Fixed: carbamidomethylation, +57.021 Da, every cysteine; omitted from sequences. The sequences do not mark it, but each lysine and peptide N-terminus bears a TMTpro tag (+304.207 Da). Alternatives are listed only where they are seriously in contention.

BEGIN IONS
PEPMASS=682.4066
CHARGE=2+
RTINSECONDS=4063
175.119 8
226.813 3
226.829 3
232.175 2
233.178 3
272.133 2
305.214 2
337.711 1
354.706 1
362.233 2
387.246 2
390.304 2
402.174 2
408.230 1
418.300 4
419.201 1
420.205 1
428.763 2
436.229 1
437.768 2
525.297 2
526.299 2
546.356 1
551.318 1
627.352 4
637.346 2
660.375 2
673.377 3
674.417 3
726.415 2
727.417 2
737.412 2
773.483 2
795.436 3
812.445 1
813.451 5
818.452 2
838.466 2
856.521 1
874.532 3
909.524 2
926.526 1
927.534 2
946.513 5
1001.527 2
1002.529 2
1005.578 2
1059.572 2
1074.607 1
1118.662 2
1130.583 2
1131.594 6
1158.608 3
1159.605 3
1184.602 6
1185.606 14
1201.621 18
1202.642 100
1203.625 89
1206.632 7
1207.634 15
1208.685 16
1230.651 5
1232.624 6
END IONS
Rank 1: LQQVTMLAR
Assignment confidence: good
Other possibilities: none found
Elemental formula: C53[13C]7H107N15[15N]2O16S
Mass error: +0.6 ppm
Matched intensity: 10%
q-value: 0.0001
From protein: Adventurous gliding motility protein U (Bd2374, Q6MKL4)
Protein's organism: Bdellovibrio bacteriovorus
Observed mass: 1362.799 Da
Order taken from the database: none
Annotation: 175.119 -> y1, 818.452 -> y7, 946.513 -> y8, 418.300 -> b1, 546.356 -> b2, 674.417 -> b3, 773.483 -> b4, 874.532 -> b5, 1005.578 -> b6, 1118.662 -> b7, 673.377 -> y6-NH3, 856.521 -> b5-H2O, 390.304 -> a1, 305.214 -> intact tag

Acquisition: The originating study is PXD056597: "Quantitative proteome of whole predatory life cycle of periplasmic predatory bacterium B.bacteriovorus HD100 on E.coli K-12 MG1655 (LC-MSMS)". Sample origin: Bdellovibrio bacteriovorus HD100. Sample details: strain: HD100 and K-12 MG1655; material: cell pellet; genotype: wild type; medium: Ca/HEPES buffer. The enzyme used for digestion was trypsin. Source instrument: Orbitrap Fusion Lumos.